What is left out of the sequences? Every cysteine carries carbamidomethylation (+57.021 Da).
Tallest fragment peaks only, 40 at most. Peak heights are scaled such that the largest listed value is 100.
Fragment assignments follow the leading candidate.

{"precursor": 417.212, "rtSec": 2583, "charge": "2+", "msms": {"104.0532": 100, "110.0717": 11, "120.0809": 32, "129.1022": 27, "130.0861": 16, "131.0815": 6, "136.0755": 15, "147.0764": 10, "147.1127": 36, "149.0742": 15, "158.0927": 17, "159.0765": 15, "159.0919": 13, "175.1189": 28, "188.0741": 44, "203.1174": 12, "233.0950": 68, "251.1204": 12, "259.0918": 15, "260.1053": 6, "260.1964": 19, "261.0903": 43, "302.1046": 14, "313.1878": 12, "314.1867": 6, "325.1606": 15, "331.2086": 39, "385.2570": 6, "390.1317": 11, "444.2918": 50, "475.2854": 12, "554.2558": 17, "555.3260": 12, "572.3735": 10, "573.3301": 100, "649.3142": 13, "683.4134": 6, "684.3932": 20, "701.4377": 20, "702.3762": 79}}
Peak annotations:
y5: 573.3301
immonium M: 104.0532
y6: 702.3762
a2: 233.0950
y4: 444.2918
b2: 261.0903
y3: 331.2086
y1: 175.1189
y1-NH3: 158.0927
EE internal: 259.0918
y5-H2O: 555.3260
b3: 390.1317
Interpretation: MEELGVR (0.99)
Modifications: none
Molecular formula: C34H60N10O12S
Calculated monoisotopic mass: 832.4113 Da
Share of listed intensity explained: 56%
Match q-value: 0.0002
Protein: Fructosamine deglycase (BSQ49_12370, A0A3Q8CB36)
Position in protein: 106-112
Species: Liquorilactobacillus hordei
Residues whose order the peaks leave open: G5-V6

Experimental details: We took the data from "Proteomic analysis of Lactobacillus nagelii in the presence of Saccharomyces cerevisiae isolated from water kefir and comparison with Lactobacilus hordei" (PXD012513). Conditions of this sample: organism: Liquorilactobacillus hordei; strain: TMW 1.1822; material: whole culture cells; treatment: none (single culture); time: 10 hour; medium: water kefir medium. Enzymatic digestion was performed using trypsin. Spectra from Q Exactive HF, fragmentation method HCD.